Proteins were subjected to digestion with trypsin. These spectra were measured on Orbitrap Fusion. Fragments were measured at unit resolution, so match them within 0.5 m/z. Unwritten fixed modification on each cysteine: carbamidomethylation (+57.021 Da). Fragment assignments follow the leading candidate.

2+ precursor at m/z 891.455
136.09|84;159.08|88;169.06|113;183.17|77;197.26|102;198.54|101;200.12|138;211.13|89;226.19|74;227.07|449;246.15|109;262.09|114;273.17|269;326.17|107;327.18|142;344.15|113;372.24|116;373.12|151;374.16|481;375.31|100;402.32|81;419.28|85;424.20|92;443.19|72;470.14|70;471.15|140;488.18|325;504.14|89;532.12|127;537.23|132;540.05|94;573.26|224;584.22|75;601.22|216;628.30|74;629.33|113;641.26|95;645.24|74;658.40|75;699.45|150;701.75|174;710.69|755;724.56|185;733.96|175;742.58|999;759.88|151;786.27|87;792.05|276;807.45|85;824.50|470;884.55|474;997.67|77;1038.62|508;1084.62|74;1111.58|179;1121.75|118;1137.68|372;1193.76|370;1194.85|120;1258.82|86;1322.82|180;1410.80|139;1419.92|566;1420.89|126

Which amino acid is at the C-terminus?
Arginine (R).

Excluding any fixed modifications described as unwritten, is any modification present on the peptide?
No, none.

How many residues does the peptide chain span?
16 residues in total.

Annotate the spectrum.
m/z 262.09: y2 +SR
m/z 824.50: y7
m/z 1038.62: y9 +TL
m/z 1137.68: y10 +V
m/z 1410.80: y12 +CL
m/z 159.08: b2 +TG
m/z 273.17: b3 +N
m/z 372.24: b4 +V
m/z 532.12: b5 +C
m/z 645.24: b6 +L
m/z 807.45: y7-NH3
m/z 628.30: b6-NH3
m/z 997.67: b10-H2O
m/z 1111.58: b11-NH3
m/z 344.15: a4

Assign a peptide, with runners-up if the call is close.
  TGNVCLVTLGLNMFSR - 0.99

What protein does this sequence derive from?
2-isopropylmalate synthase (leuA, I7GGA0), residues 317 to 332.

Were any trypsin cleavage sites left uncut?
Missed cleavages: none.